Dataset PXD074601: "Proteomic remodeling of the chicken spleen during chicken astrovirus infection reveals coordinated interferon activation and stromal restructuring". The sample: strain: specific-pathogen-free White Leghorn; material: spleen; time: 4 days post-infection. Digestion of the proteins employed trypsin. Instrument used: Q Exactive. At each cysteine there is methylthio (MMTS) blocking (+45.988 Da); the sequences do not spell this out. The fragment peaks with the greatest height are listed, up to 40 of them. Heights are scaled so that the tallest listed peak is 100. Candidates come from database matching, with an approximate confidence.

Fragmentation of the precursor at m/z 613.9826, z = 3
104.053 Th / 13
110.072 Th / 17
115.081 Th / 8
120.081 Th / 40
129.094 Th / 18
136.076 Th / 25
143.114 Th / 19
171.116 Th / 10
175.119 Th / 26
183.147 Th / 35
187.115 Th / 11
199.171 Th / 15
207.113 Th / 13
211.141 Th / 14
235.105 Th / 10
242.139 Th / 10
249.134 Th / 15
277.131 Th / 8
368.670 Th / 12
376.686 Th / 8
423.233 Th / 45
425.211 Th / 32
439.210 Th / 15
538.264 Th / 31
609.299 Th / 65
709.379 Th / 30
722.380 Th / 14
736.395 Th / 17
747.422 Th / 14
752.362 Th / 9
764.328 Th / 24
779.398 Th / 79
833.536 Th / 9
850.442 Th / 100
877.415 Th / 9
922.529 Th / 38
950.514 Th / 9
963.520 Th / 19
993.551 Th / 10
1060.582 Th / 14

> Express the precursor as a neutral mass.
First m/z − 1.00728, then × 3: 1838.926 Da.

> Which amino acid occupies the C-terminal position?
The residue is arginine (R).

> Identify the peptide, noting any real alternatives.
MDKEYLPIAGLADFTR
Certainty: almost certain
Alternatives: n/a

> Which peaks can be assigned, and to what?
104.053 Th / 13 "imm. M"
110.072 Th / 17 "?"
115.081 Th / 8 "?"
120.081 Th / 40 "imm. F"
129.094 Th / 18 "?"
136.076 Th / 25 "imm. Y"
143.114 Th / 19 "?"
171.116 Th / 10 "?"
175.119 Th / 26 "y1"
183.147 Th / 35 "?"
187.115 Th / 11 "?"
199.171 Th / 15 "?"
207.113 Th / 13 "?"
211.141 Th / 14 "?"
235.105 Th / 10 "?"
242.139 Th / 10 "?"
249.134 Th / 15 "?"
277.131 Th / 8 "?"
368.670 Th / 12 "?"
376.686 Th / 8 "?"
423.233 Th / 45 "y3"
425.211 Th / 32 "?"
439.210 Th / 15 "b7++"
538.264 Th / 31 "y4"
609.299 Th / 65 "y5"
709.379 Th / 30 "?"
722.380 Th / 14 "y6"
736.395 Th / 17 "?"
747.422 Th / 14 "?"
752.362 Th / 9 "?"
764.328 Th / 24 "?"
779.398 Th / 79 "y7"
833.536 Th / 9 "?"
850.442 Th / 100 "y8"
877.415 Th / 9 "b7"
922.529 Th / 38 "?"
950.514 Th / 9 "?"
963.520 Th / 19 "y9"
993.551 Th / 10 "?"
1060.582 Th / 14 "y10"

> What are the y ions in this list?
y1, y3, y4, y5, y6, y7, y8, y9 and y10.